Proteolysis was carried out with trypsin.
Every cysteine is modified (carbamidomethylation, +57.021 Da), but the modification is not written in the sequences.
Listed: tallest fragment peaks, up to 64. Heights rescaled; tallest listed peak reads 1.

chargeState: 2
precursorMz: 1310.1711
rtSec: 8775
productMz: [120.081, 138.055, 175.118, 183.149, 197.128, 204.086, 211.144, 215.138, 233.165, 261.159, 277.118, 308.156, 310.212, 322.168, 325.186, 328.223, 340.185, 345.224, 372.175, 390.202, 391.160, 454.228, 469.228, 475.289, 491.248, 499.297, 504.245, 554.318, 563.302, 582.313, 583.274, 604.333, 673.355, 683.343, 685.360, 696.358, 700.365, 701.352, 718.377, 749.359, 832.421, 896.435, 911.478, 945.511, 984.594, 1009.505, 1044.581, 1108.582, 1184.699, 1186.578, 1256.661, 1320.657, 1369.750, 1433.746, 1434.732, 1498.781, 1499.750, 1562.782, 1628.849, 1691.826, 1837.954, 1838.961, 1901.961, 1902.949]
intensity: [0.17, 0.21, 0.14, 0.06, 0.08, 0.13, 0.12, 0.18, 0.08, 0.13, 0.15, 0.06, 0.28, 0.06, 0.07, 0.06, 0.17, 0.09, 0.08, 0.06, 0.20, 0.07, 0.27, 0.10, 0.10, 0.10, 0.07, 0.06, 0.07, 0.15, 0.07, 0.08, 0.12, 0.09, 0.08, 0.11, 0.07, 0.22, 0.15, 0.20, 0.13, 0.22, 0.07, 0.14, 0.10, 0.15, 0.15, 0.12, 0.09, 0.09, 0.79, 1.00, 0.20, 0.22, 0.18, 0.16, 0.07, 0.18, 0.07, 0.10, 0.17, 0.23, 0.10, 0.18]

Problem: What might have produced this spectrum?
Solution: LTLFENPLEELPDVLFGEM(ox)AGLR [very high, 99%]

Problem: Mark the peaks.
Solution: 175.12 [y1 +R] | 345.22 [y3 +GL] | 563.30 [y5 +M(ox)A] | 749.36 [y7 +GE] | 896.44 [y8 +F] | 1009.51 [y9 +L] | 1108.58 [y10 +V] | 1320.66 [y12 +PD] | 1433.75 [y13 +L] | 1562.78 [y14 +E] | 1691.83 [y15 +E] | 1901.96 [y17 +PL] | 215.14 [b2 +LT] | 328.22 [b3 +L] | 475.29 [b4 +F] | 604.33 [b5 +E] | 718.38 [b6 +N] | 499.30 [y5-CH4SO] | 685.36 [y7-CH4SO] | 945.51 [y9-CH4SO] | 1044.58 [y10-CH4SO] | 1256.66 [y12-CH4SO] | 1369.75 [y13-CH4SO] | 1498.78 [y14-CH4SO] | 1837.95 [y17-CH4SO] | 197.13 [b2-H2O] | 310.21 [b3-H2O] | 700.37 [b6-H2O] | 701.35 [b6-NH3] | 911.48 [b8-NH3] | 183.15 [internal-PL-CO] | 211.14 [internal-PL] | 233.17 [internal-LF-CO] | 261.16 [internal-LF] | 277.12 [internal-FE] | 325.19 [internal-NPL] | 340.19 [internal-PLE] | 372.18 [internal-LEE] | 390.20 [internal-LFE] | 391.16 [internal-FEN] | 454.23 [internal-ENPL] | 469.23 [internal-PLEE] | 491.25 [internal-TLFE] | 504.25 [internal-LFEN] | 582.31 [internal-PLEEL] | 120.08 [F immonium] | 1838.96 [y17-CH4SO+i] | 1902.95 [y17+i]